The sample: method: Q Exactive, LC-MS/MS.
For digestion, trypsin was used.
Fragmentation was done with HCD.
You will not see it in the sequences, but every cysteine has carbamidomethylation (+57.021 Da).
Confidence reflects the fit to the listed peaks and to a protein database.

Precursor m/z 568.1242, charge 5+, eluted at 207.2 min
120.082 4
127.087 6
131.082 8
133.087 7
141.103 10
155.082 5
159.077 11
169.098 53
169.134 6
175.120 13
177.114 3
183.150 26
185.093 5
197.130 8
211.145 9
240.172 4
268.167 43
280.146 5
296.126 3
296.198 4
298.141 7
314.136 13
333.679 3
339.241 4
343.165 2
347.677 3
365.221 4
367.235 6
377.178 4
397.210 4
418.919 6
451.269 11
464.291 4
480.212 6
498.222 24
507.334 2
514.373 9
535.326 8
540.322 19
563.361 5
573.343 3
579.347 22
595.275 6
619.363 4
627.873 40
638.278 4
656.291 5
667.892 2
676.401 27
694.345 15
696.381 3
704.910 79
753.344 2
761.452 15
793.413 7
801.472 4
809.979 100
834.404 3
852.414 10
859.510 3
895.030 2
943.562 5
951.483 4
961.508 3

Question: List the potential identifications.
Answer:
#1 ASPSPTDPVVPAVPIGPPPAGFRDILLR (0.99)

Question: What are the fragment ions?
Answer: imm F at 120.082, internal-GP-CO at 127.087, a2+ at 131.082, internal-PA-CO at 141.103, internal-GP at 155.082, b2+ at 159.077, internal-PA at 169.098, internal-PV-CO at 169.134, y1+ at 175.120, internal-PI-CO at 183.150, internal-SP at 185.093, internal-PV at 197.130, internal-PI at 211.145, internal-VPA at 268.167, internal-PTD-H2O at 296.126, internal-PVV at 296.198, internal-PTD at 314.136, b4+ at 343.165, internal-PAVP at 365.221, internal-VVPA at 367.235, y11+++ at 418.919, y12+++ at 451.269, internal-PVVPA at 464.291, internal-PSPTD at 498.222, y4+ at 514.373, internal-PAVPIG at 535.326, y15+++ at 540.322, internal-PVVPAV at 563.361, y16+++ at 573.343, y10++ at 579.347, internal-PSPTDP at 595.275, y11-NH3++ at 619.363, y11++ at 627.873, b7-H2O+ at 638.278, b7+ at 656.291, y12-NH3++ at 667.892, y12++ at 676.401, y13++ at 704.910, b8+ at 753.344, y14++ at 761.452, y15-NH3++ at 801.472, y15++ at 809.979, b9-H2O+ at 834.404, b9+ at 852.414, y16++ at 859.510, y17++ at 895.030, y18++ at 943.562, b10+ at 951.483

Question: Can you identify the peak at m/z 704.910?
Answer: m/z 704.910 is y13++: the last 13 residues (GPPPAGFRDILLR), charge 2+.

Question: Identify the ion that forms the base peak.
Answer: m/z 809.979, ion y15++, the last 15 residues (PIGPPPAGFRDILLR), charge 2+.